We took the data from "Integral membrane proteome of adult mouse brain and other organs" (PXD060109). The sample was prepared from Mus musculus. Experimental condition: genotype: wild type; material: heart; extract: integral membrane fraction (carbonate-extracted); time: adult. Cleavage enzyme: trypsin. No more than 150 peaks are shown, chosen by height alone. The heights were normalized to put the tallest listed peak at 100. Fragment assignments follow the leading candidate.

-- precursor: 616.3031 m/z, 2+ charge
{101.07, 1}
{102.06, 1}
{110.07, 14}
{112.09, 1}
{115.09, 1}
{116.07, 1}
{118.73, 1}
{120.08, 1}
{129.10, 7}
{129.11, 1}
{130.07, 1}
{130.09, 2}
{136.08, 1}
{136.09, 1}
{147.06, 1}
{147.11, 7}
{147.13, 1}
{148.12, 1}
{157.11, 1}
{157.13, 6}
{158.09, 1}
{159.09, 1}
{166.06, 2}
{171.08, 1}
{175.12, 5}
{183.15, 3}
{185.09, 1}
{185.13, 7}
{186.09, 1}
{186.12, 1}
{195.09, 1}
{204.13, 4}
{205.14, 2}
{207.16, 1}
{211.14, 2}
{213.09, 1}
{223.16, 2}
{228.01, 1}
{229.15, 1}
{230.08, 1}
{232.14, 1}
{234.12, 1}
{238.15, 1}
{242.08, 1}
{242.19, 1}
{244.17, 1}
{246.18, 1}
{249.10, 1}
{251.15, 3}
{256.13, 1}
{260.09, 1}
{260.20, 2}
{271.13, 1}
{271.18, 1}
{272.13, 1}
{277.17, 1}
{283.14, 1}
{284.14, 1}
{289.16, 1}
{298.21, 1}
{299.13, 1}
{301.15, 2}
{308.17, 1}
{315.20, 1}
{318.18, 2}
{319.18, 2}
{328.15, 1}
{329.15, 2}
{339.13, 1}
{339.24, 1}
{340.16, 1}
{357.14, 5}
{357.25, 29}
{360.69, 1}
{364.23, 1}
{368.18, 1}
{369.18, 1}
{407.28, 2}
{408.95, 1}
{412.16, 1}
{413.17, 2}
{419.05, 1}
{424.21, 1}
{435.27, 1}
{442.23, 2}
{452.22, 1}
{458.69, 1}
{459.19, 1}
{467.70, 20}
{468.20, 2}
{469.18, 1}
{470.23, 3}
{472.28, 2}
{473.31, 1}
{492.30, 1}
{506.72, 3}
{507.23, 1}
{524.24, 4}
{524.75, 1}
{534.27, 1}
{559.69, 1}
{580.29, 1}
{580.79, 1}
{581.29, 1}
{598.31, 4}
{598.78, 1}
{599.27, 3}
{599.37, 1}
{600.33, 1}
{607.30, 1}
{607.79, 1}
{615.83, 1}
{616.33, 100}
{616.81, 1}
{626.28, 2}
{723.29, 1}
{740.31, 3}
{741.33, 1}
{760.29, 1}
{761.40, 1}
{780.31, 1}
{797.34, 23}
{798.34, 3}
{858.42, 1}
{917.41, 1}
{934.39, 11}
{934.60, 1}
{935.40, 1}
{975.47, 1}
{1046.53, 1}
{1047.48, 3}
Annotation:
- 175.12: y1+
- 289.16: y2+
- 452.22: y3+
- 626.28: y4+
- 740.31: y5+
- 797.34: y6+
- 934.39: y7+
- 467.70: y7++
- 1047.48: y8+
- 524.24: y8++
- 580.79: y9++
- 185.13: b2+
- 298.21: b3+
- 435.27: b4+
- 492.30: b5+
- 157.11: y1-H2O+
- 158.09: y1-NH3+
- 272.13: y2-NH3+
- 723.29: y5-NH3+
- 780.31: y6-NH3+
- 459.19: y7-NH3++
- 157.13: a2+
- 407.28: a4+
- 607.30: precursor-H2O++
- 607.79: precursor-NH3++
- 195.09: int(HG)
- 223.16: int(LH-CO)
- 251.15: int(LH)
- 364.23: int(LLH)
- 110.07: Imm-H
- 112.09: Imm-R-NH3
- 129.11: Imm-R
- 136.08: Imm-Y
- 468.20: y7++ 13C
- 524.75: y8++ 13C
- 581.29: y9++ 13C
- 798.34: y6+ 13C
- 935.40: y7+ 13C
Candidate: ALLHGNC[+71.0371]YNR
Conf.: good
PTMs: propionamide on C7 | Formula: C52H82N18O15S | Explained intensity: 35% | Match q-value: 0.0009 | Source protein: Carnitine O-palmitoyltransferase 1, muscle isoform (Cpt1b, Q924X2) | Protein positions: 442-451 | Organism: Mus musculus | Observed mass: 1230.592 Da | Residues the ladder does not order: none